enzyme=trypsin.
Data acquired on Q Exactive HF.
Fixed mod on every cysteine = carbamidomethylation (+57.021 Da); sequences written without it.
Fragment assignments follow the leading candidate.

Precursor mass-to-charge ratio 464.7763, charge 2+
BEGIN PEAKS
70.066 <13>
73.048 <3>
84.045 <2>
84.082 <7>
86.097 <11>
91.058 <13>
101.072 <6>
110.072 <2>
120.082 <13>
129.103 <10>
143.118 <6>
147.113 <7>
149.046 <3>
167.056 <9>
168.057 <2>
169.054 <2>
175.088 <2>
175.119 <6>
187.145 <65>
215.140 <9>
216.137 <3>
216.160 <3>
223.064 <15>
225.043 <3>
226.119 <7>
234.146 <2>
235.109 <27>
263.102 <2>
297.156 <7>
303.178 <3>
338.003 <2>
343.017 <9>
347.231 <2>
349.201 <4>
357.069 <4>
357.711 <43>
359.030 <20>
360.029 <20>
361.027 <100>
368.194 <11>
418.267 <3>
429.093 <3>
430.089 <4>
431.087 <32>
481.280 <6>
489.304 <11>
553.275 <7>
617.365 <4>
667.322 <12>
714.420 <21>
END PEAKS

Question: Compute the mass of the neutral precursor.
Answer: Neutral mass = 2 × (m/z − 1.00728) = 927.538 Da.

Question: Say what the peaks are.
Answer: 70.066 immonium P, 84.045 immonium Q-17, 84.082 immonium K-17, 86.097 immonium L/I, 101.072 immonium Q, 129.103 y1-18, 147.113 y1, 187.145 a2, 215.140 b2, 216.137 y2-18, 234.146 y2, 297.156 int. PQA, 347.231 y3, 349.201 y7-17(2+), 357.711 y7(2+), 368.194 int. PQAA, 418.267 y4, 481.280 int. PQAAI, 489.304 y5, 617.365 y6, 714.420 y7

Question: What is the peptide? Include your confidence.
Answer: TLPQAAISK
Est. probability: 0.99

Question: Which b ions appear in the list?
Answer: b2.

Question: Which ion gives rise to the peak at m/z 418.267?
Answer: The peak at m/z 418.267 belongs to y4, i.e. the last 4 residues (AISK), charge 1+.

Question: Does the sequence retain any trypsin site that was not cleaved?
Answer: Zero.

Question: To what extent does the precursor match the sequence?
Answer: With a calculated m/z of 464.7767, the error comes to -1.0 ppm.